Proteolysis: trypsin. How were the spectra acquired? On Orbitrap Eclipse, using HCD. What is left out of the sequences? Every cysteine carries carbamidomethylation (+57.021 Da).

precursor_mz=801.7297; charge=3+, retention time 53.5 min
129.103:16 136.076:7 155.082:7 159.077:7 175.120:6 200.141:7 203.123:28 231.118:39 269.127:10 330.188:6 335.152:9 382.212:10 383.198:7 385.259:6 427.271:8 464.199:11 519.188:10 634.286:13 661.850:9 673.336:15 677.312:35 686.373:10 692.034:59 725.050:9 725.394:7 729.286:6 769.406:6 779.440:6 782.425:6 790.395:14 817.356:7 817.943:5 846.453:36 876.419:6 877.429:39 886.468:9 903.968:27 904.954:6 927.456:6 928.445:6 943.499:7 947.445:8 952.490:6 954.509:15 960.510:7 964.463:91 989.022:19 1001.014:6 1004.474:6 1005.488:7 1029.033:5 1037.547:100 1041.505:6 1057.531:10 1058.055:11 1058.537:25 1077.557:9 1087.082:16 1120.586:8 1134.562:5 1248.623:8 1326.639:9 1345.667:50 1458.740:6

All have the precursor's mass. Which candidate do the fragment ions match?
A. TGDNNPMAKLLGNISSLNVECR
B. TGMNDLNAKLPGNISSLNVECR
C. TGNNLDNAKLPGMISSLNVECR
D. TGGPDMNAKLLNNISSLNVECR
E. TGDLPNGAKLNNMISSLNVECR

Choice B, TGMNDLNAKLPGNISSLNVECR. Matched b and y ions stand at 10 for A, 18 for B, 11 for C, 9 for D and 9 for E.

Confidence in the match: 99%
Annotated peaks:
964.463: y8+
1345.667: y12+
877.429: y7+
677.312: y5+
1058.537: b10+
673.336: y12++
790.395: y6+
464.199: y3+
519.188: b5+
382.212: int. LPGN
1057.531: y19++
269.127: int. PGN
1326.639: b13+
335.152: y2+
1077.557: y9+
886.468: y16++
947.445: y8-NH3+
427.271: int. LNAK
1248.623: y11+
159.077: b2+
817.356: b8+
175.120: y1+
1458.740: y13+
729.286: b7-NH3+
1041.505: b10-NH3+
927.456: b9-H2O+